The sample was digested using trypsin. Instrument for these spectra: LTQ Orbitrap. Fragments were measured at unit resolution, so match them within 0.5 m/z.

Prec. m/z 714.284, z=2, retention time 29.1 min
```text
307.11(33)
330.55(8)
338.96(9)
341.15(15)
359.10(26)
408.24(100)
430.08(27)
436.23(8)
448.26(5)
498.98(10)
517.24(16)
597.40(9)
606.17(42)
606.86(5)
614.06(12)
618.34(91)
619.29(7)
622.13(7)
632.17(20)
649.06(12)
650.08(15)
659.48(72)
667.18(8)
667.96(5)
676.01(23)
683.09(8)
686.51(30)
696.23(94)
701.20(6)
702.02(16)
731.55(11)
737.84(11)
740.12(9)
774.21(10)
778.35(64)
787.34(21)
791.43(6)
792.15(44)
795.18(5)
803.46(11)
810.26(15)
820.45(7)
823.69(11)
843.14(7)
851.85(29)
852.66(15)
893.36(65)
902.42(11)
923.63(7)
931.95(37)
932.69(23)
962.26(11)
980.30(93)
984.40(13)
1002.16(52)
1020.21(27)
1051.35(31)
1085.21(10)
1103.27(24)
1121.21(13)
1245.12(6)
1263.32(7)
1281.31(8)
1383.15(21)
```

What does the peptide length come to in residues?
The peptide is 12 residues long.

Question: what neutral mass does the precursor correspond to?
The expression (m/z − 1.00728) × 2 evaluates to 1426.553 Da.

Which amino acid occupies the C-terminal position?
The residue is lysine (K).

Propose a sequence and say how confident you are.
ESC[Carbamidomethyl]ASDC[Carbamidomethyl]PITC[Carbamidomethyl]K
Reliability: 0.99

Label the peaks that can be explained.
307.11 is y2, 359.10 is b3-H2O, 408.24 is y3, 430.08 is b4-H2O, 448.26 is b4, 517.24 is b5-H2O, 597.40 is y10-H2O²⁺, 606.17 is y10²⁺, 618.34 is y5, 619.29 is y5 13C, 622.13 is a6, 632.17 is b6-H2O, 650.08 is b6 or y11²⁺, 778.35 is y6, 792.15 is b7-H2O, 810.26 is b7, 893.36 is y7, 980.30 is y8, 1020.21 is b9, 1051.35 is y9, 1103.27 is b10-H2O, 1121.21 is b10, 1263.32 is b11-H2O, 1281.31 is b11

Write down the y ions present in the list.
y2, y3, y5, y6, y7, y8, y9 and y10.